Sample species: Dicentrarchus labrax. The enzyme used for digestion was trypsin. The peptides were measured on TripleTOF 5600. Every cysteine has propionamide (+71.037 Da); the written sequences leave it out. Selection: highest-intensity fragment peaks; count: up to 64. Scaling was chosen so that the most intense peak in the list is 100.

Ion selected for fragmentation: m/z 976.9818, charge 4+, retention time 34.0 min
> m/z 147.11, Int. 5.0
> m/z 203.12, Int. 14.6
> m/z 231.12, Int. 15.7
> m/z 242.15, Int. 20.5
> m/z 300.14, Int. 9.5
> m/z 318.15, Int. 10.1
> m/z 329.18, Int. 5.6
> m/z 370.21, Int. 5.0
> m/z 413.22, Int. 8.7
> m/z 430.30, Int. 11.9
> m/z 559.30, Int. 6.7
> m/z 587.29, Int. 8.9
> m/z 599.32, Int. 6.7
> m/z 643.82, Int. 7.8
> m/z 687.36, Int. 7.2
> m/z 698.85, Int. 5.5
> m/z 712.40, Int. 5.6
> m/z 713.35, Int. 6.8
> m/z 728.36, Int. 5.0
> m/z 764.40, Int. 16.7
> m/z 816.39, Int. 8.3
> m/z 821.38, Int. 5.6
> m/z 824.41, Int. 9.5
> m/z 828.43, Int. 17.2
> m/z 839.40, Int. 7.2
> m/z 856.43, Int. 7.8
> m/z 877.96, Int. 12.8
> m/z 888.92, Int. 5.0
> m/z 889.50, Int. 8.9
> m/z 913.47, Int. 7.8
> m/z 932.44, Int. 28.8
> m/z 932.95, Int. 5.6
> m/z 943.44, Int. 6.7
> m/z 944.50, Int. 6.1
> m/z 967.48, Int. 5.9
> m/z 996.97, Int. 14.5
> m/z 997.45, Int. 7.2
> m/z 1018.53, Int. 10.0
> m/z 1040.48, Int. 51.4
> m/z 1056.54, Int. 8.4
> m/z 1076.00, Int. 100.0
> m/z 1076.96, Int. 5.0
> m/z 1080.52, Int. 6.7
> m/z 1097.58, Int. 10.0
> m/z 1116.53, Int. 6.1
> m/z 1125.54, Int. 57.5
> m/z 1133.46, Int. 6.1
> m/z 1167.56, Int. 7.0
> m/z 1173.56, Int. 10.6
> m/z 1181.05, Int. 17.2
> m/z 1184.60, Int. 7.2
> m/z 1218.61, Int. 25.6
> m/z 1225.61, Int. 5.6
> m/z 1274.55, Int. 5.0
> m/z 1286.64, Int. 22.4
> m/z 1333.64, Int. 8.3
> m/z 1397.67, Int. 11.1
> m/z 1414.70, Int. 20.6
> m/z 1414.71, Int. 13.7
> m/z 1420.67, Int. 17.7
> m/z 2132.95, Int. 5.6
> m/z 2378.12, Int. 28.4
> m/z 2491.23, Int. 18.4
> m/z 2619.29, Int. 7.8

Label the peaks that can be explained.
* 147.11 = y1
* 203.12 = a2
* 231.12 = b2
* 242.15 = int(LQ)
* 300.14 = b3-H2O
* 318.15 = b3
* 370.21 = int(LQQ)
* 413.22 = b4-H2O
* 430.30 = y4
* 559.30 = b5
* 587.29 = b10^2+
* 643.82 = b11^2+
* 687.36 = b6
* 698.85 = b12-H2O^2+
* 764.40 = b13^2+
* 816.39 = b7
* 824.41 = y14^2+
* 828.43 = b14^2+
* 877.96 = b15^2+
* 888.92 = y15^2+
* 889.50 = y7
* 913.47 = b16^2+
* 932.44 = y16^2+
* 944.50 = b8
* 996.97 = y17^2+
* 1018.53 = y8
* 1040.48 = y18^2+
* 1056.54 = b19-NH3^2+
* 1076.00 = y19^2+
* 1116.53 = y20-H2O^2+
* 1125.54 = y20^2+
* 1173.56 = b10
* 1181.05 = y21-NH3^2+
* 1218.61 = y10
* 1225.61 = y32^3+
* 1286.64 = b11
* 1333.64 = y11
* 1397.67 = b12-NH3
* 1414.70 = b12
* 1420.67 = y12
* 2132.95 = y19-H2O
* 2378.12 = y21
* 2491.23 = y22
* 2619.29 = y23

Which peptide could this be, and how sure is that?
1) MVSLQQEKNDLQLQVASESENLSDAEERCEGLIK [confident, 99%]

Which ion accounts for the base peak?
Ion: y19^2+. m/z: 1076.00. Corresponds to the last 19 residues (ASESENLSDAEERCEGLIK), charge 2+.

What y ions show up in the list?
y1, y4, y7, y8, y10, y11, y12, y14, y15, y16, y17, y18, y19, y20, y21, y22, y23 and y32.

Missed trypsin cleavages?
Missed cleavages: 2; C-terminal to K8 and R28.

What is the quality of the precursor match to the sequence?
Error +3.9 ppm vs. calculated m/z 976.9780.